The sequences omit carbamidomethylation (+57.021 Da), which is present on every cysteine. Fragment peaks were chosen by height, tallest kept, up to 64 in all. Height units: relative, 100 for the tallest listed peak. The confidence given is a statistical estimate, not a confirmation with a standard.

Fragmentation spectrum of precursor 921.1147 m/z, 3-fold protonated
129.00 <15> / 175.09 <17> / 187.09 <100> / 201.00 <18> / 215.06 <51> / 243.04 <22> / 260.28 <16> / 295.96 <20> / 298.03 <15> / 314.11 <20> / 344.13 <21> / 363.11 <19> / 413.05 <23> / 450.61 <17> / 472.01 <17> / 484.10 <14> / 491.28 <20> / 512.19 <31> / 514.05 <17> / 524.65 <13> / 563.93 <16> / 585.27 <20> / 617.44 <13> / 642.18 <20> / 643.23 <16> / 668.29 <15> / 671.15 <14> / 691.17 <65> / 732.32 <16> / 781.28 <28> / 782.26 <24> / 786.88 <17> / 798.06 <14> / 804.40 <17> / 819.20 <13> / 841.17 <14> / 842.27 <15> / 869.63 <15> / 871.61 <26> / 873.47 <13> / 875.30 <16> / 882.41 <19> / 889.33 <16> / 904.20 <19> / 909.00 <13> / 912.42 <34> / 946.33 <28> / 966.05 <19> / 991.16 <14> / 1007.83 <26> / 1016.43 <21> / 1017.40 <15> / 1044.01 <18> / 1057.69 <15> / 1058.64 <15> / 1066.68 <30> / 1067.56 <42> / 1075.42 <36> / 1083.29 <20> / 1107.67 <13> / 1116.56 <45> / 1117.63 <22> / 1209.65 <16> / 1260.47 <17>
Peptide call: TLESVVTTNSASGSACLSNTPTADHIK - 0.99
Molecular formula: C113H189N33O45S; Calculated monoisotopic mass: 2760.3236 Da; Precursor error: -0.5 ppm; Share of listed intensity explained: 31%; Taxon: Drosophila melanogaster; Observed mass: 2760.322 Da; Residues the ladder does not order: T1-L2, S4-V5, V6-T7, S10-S14, A15-N19, P21-A23, D24-K27
Annotation:
129.00 <15> = y1-H2O / 175.09 <17> = ? / 187.09 <100> = a2 / 201.00 <18> = ? / 215.06 <51> = b2 / 243.04 <22> = ? / 260.28 <16> = ? / 295.96 <20> = ? / 298.03 <15> = ? / 314.11 <20> = ? / 344.13 <21> = b3 / 363.11 <19> = ? / 413.05 <23> = b4-H2O / 450.61 <17> = ? / 472.01 <17> = ? / 484.10 <14> = ? / 491.28 <20> = ? / 512.19 <31> = y4 / 514.05 <17> = ? / 524.65 <13> = ? / 563.93 <16> = ? / 585.27 <20> = ? / 617.44 <13> = ? / 642.18 <20> = ? / 643.23 <16> = ? / 668.29 <15> = b14²⁺ / 671.15 <14> = ? / 691.17 <65> = ? / 732.32 <16> = ? / 781.28 <28> = y7 / 782.26 <24> = ? / 786.88 <17> = ? / 798.06 <14> = ? / 804.40 <17> = ? / 819.20 <13> = ? / 841.17 <14> = ? / 842.27 <15> = ? / 869.63 <15> = ? / 871.61 <26> = ? / 873.47 <13> = ? / 875.30 <16> = ? / 882.41 <19> = y8 / 889.33 <16> = ? / 904.20 <19> = ? / 909.00 <13> = y18²⁺ / 912.42 <34> = ? / 946.33 <28> = ? / 966.05 <19> = y19²⁺ / 991.16 <14> = b20²⁺ / 1007.83 <26> = ? / 1016.43 <21> = y20²⁺ / 1017.40 <15> = ? / 1044.01 <18> = ? / 1057.69 <15> = ? / 1058.64 <15> = ? / 1066.68 <30> = ? / 1067.56 <42> = ? / 1075.42 <36> = ? / 1083.29 <20> = ? / 1107.67 <13> = ? / 1116.56 <45> = y22²⁺ / 1117.63 <22> = ? / 1209.65 <16> = y24²⁺ / 1260.47 <17> = ?

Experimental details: The study covers Drosophila melanogaster and Homo sapiens. Conditions of this sample: strain: S2. The protease used was trypsin. Instrument for these spectra: Orbitrap Fusion. Low-resolution MS/MS; allow 0.5 m/z on fragment masses.